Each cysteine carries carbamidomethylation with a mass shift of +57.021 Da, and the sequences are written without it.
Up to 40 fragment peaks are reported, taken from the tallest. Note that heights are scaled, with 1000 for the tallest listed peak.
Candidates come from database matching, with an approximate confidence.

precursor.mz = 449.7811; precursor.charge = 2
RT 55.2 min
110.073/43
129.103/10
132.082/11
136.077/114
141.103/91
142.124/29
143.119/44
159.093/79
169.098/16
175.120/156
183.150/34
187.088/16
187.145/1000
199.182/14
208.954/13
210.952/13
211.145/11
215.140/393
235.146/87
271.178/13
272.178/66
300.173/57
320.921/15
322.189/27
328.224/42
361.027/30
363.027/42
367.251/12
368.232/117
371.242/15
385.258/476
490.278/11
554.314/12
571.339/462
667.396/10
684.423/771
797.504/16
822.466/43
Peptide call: TLLWPLR
P(correct): 99%
Chemical formula: C44H71N11O9; Monoisotopic mass: 897.5436 Da; Protein match: Tubulin--tyrosine ligase-like protein 12 (TTLL12, Q14166); Position in protein: 224-230; Measured neutral mass: 897.548 Da; Order not shown by the fragments: P5-L6
Peak labels: immonium W = 159.093 | y1 = 175.120 | internal PL-CO = 183.150 | a2 = 187.145 | internal PL = 211.145 | b2 = 215.140 | y2-NH3 = 271.178 | internal LW-CO = 272.178 | internal LW = 300.173 | b3 = 328.224 | y3-H2O = 367.251 | y3-NH3 = 368.232 | y3 = 385.258 | y4-NH3 = 554.314 | y4 = 571.339 | y5-NH3 = 667.396 | y5 = 684.423 | y6 = 797.504

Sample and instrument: organism=Homo sapiens. The technique used to fragment the peptides was HCD.